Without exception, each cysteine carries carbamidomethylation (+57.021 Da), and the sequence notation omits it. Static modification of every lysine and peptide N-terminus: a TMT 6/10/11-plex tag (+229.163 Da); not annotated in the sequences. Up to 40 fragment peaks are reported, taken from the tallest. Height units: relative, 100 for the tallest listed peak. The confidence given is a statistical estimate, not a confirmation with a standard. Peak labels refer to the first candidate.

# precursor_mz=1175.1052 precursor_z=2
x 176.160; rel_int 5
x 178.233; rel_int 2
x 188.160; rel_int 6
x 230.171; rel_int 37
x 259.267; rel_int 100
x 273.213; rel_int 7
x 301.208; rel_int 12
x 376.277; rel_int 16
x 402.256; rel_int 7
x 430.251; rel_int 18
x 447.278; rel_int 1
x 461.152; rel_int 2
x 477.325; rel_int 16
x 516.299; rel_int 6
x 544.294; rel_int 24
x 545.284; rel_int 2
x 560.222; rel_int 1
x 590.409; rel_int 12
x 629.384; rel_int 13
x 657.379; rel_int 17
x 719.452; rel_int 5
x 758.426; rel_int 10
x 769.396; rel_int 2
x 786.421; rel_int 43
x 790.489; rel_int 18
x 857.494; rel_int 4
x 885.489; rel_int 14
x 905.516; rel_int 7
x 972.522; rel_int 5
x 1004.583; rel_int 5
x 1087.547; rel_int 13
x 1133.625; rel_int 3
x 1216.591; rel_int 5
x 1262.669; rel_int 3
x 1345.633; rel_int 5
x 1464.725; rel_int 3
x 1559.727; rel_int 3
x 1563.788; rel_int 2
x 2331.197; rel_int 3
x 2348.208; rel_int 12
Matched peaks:
230.171: cleaved tag
273.213: a(1)
301.208: b(1)
376.277: y(1)
402.256: a(2)
430.251: b(2)
461.152: int SDEE
477.325: y(2)
516.299: a(3)
544.294: b(3)
590.409: y(3)
629.384: a(4)
657.379: b(4)
719.452: y(4)
758.426: a(5)
769.396: b(5)-NH3
786.421: b(5)
790.489: y(5)
857.494: a(6)
885.489: b(6)
905.516: y(6)
972.522: b(7)
1004.583: y(7)
1087.547: b(8)
1133.625: y(8)
1216.591: b(9)
1262.669: y(9)
1345.633: b(10)
1464.725: y(11)
1559.727: b(12)
1563.788: y(12)
Match: AENLEVSDEEVDAELTK
Est. probability: 99%
Other candidates: none
PTMs: only the fixed ones; Precursor mass error: -1.8 ppm; Intensity explained: 72%; Bonds covered: 16 of 16; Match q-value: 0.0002; From protein: Trigger factor (tig, P80698); Protein's organism: Bacillus subtilis; Precursor neutral mass: 2348.196 Da; Stretches of unproven order: none

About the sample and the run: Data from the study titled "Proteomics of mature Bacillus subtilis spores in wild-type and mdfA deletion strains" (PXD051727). Source organism: Bacillus subtilis PY79. Conditions of this sample: strain: PY79; material: mature spores; extract: high pH reversed-phase peptide fraction; fraction: 1. Proteins were proteolysed with trypsin. Run on Orbitrap Fusion.